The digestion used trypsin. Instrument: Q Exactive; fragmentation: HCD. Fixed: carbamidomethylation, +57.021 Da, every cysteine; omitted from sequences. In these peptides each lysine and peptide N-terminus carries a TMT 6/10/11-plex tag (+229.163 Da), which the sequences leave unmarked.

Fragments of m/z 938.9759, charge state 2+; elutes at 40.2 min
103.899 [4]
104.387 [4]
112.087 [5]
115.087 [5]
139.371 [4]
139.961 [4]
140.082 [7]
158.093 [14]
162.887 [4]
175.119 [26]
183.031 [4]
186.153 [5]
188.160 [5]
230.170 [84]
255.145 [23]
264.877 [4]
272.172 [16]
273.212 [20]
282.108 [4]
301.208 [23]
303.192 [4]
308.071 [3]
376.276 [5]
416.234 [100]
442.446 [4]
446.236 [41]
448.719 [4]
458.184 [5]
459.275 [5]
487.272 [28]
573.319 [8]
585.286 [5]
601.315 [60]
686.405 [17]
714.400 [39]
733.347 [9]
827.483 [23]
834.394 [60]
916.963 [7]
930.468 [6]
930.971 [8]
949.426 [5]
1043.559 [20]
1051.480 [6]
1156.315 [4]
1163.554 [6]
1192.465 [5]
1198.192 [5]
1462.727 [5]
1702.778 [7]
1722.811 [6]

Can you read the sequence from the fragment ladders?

A neutral mass of 1875.937 Da follows from the precursor at m/z 938.9759 with charge 2+.

y series, C-terminal residue first, counted from water plus a proton (19.018):
y1 175.119: +156.101 = R
y2 272.172: +97.053 = P
y4 446.236: +174.064 = maybe S + S
y? 733.347: +287.111 = perhaps T + W (order unknown)
y? 834.394: +101.047 = T
y? 949.426: +115.032 = D
y? 1163.554: +214.128 = perhaps L/I + T (order unknown)
Remaining mass between the last y ion and MH+: 713.39 = an open gap

b series, read from the N-terminus, beginning at a proton (1.007):
b1 301.208: +300.201 = A with the terminal +229.16
b2 416.234: +115.026 = D
b3 487.272: +71.038 = A
b4 601.315: +114.043 = N
b5 714.400: +113.085 = L/I
b6 827.483: +113.083 = L/I
b8 1043.559: +216.076 = perhaps D + T, or E + S (order unknown)

b 827.483 plus y 949.426 differs from the neutral mass plus two protons by 101.04 = T

The steps fix ADANLLTDT<287.111><174.064>PR, where a mass stands for residues that they leave open. I and L are not distinguished.

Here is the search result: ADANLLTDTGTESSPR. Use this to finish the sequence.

287.111: GTE, 287.112 by calculation
174.064: SS, 174.064 by calculation
Whole peptide: calculated 1875.938 Da, measured 1875.937.

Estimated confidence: 0.99
What each peak is: y1 = 175.12, y2 = 272.17, y4 = 446.24, y7 = 733.35, y8 = 834.39, y9 = 949.43, y11 = 1163.55, b1 = 301.21, b2 = 416.23, b3 = 487.27, b4 = 601.32, b5 = 714.40, b6 = 827.48, b8 = 1043.56, y1-NH3 = 158.09, y2-NH3 = 255.15, a1 = 273.21, a3 = 459.28, a4 = 573.32, a5 = 686.41, precursor-NH3++ = 930.47, R-NH3 immonium = 112.09, tag ion = 230.17, precursor-NH3++ isotope = 930.97